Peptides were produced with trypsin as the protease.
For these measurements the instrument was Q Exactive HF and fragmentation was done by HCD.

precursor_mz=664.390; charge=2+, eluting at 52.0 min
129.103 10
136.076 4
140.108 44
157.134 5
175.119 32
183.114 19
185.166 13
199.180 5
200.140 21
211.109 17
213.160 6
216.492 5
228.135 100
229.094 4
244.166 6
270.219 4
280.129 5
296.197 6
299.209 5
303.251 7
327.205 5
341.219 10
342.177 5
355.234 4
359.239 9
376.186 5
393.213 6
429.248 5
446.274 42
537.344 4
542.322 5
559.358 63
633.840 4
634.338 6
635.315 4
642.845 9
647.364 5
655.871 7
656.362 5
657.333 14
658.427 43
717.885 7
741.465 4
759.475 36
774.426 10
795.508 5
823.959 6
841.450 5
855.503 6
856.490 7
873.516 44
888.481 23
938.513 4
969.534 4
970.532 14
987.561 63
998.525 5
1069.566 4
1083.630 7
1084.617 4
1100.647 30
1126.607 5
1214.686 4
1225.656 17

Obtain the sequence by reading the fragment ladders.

The neutral mass calculated from the precursor m/z 664.390 and charge 2+ is 1326.765 Da.

Beginning at water plus a proton (19.018), read the y ions from the C-terminus:
y1 175.119: +156.101 = R
y ion 359.239: +184.120 = perhaps A + L/I (order unknown)
y ion 446.274: +87.035 = S
y ion 559.358: +113.084 = L/I
y ion 658.427: +99.069 = V
y ion 759.475: +101.048 = T
y ion 873.516: +114.041 = N
y ion 987.561: +114.045 = N
y ion 1100.647: +113.086 = L/I
y ion 1214.686: +114.039 = N
Final y -> MH+: 113.09 = L/I

b ladder, read from the N-terminal end, beginning with a proton (1.007):
b2 228.135: +227.128 = perhaps A + R, or L/I + N, or Q + V (order unknown)
b3 341.219: +113.084 = L/I
b ion 969.534: +628.315 = an open gap
From: last b ion; to: whole peptide (MH+ - H2O); difference: 340.23 = an open gap

From these steps alone: LNLNNTVLS(184.120 Da)R. I and L are not distinguished.

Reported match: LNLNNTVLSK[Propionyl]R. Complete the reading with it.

184.120: K[Propionyl], 184.121 by calculation
Whole peptide: calculated 1326.762 Da, measured 1326.765.

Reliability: 0.90
Interpreted peaks: 175.119 y1+, 359.239 y2+, 446.274 y3+, 559.358 y4+, 658.427 y5+, 759.475 y6+, 873.516 y7+, 987.561 y8+, 1100.647 y9+, 1214.686 y10+, 228.135 b2+, 341.219 b3+, 969.534 b9+, 429.248 y3-NH3+, 741.465 y6-H2O+, 855.503 y7-H2O+, 856.490 y7-NH3+, 970.532 y8-NH3+, 211.109 b2-NH3+, 200.140 a2+, 655.871 precursor-NH3++, 185.166 internal VL-CO, 213.160 internal VL, 229.094 internal NN, 342.177 internal NLN